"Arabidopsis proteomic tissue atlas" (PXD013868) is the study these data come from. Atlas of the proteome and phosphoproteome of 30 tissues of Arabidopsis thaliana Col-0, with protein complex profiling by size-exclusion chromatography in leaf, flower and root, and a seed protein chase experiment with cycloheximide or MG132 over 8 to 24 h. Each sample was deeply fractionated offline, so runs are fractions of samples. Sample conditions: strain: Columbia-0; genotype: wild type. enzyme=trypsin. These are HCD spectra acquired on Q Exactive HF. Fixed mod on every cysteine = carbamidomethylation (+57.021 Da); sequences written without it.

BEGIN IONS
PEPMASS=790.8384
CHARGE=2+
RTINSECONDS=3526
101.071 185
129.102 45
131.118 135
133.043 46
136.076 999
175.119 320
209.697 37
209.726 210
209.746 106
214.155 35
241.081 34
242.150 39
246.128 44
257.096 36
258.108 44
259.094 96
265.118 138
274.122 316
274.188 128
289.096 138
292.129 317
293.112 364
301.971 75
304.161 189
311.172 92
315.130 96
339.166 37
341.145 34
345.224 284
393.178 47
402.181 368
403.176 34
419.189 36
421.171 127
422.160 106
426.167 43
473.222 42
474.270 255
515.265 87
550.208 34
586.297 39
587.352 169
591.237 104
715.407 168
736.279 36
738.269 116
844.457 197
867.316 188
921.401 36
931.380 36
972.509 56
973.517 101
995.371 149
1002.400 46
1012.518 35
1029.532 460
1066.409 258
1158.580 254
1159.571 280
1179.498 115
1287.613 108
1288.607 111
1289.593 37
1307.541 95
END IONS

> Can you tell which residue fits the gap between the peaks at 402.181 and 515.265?
A residue mass of 113.084, that of leucine or isoleucine (L/I), matches the observed gap of 113.084.

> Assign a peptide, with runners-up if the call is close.
1) LCQLAQEM[+15.9949]GDDER | high, 99%

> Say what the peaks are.
402.181: b3
175.119: y1
274.122: b2
1066.409: y9
304.161: y2
867.316: y7
101.071: immonium Q
995.371: y8
738.269: y6
1179.498: y10
591.237: y5
1307.541: y11
515.265: b4
133.043: immonium C(cam)
246.128: a2
586.297: b5
931.380: y8-64
419.189: y3

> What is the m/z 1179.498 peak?
m/z 1179.498 represents y10, namely the last 10 residues (LAQEMGDDER), charge 1+.